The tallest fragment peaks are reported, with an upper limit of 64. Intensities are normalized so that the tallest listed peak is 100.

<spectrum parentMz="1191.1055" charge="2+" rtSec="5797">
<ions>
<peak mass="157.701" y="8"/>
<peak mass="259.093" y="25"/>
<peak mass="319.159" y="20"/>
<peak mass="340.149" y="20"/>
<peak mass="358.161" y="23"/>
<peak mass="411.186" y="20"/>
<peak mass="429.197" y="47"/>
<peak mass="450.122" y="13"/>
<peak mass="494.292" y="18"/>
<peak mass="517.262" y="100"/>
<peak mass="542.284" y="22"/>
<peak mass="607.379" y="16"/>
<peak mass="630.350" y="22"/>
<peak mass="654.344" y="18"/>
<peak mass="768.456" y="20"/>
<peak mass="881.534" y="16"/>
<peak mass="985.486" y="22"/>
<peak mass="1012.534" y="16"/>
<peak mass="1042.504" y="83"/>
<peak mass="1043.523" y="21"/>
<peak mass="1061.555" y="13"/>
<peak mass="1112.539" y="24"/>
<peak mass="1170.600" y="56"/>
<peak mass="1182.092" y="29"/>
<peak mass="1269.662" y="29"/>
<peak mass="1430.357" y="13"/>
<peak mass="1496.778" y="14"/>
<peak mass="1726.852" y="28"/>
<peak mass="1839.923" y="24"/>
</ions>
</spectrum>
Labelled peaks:
y3 +GN[+0.9840]K 319.159
y5 +PT 517.262
y6 +L 630.350
y9 +PEE 985.486
y10 +G 1042.504
y11 +K 1170.600
y12 +V 1269.662
y14 +NL 1496.778
y16 +DD 1726.852
y17 +L 1839.923
y19++ +AI 1012.534
b2 +EE 259.093
b3 +V 358.161
b4 +A 429.197
b5 +I 542.284
b10 1112.539
b3-H2O 340.149
b4-H2O 411.186
prec-H2O++ 1182.092
ID: EEVAILDDNLVKGPEELPTGN[+0.9840]K
Match confidence: 95%
Close rivals: none in contention
Theoretical neutral mass: 2380.2010 Da; Bonds covered: 13 of 21; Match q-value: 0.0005; Source protein: Sodium/iodide cotransporter (SLC5A5, Q92911); Residues: 578-599; Order not fixed by the main ion series: N9-L10, P14-E16, P18-T19, G20-K22

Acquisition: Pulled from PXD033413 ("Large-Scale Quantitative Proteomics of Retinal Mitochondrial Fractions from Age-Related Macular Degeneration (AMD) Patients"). Species sampled: Homo sapiens. Experimental condition: material: retinal pigment epithelium, organelle-enriched fraction; clinical group: no AMD (Minnesota Grading System stage 1). The sample was digested using trypsin. MS instrument: Orbitrap Fusion Lumos.